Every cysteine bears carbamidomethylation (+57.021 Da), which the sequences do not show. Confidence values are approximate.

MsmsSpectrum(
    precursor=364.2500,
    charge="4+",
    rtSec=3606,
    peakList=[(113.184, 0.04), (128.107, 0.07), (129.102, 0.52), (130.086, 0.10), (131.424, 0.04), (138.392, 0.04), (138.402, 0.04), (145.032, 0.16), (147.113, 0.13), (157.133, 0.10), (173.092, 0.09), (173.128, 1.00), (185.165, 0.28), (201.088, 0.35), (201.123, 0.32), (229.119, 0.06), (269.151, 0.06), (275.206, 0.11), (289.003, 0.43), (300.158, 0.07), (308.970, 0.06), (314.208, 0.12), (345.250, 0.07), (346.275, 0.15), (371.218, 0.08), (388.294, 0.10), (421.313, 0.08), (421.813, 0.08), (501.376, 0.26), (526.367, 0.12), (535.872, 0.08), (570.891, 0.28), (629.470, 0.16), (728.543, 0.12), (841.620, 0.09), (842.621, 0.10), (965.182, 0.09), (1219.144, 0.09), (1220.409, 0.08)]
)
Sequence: SLIAEVLVKILKK, very strong
Modified residues: none | Molecular formula: C69H128N16O17 | Backbone bonds with an ion: 9 of 12 | Organism: Homo sapiens | Neutral mass: 1452.971 Da
Peak labels:
* 147.113 = y1
* 275.206 = y2
* 388.294 = y3
* 501.376 = y4
* 629.470 = y5
* 728.543 = y6
* 841.620 = y7
* 421.313 = y7 2+
* 570.891 = y10 2+
* 201.123 = b2
* 314.208 = b3
* 129.102 = y1-H2O
* 130.086 = y1-NH3
* 526.367 = y9-H2O 2+
* 173.128 = a2
* 173.092 = int. AE-CO
* 201.088 = int. AE
* 229.119 = int. EV
* 300.158 = int. AEV
* 421.813 = y7 2+ 13C

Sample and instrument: The material is from Homo sapiens. The proteins underwent trypsin digestion. The technique used to fragment the peptides was HCD.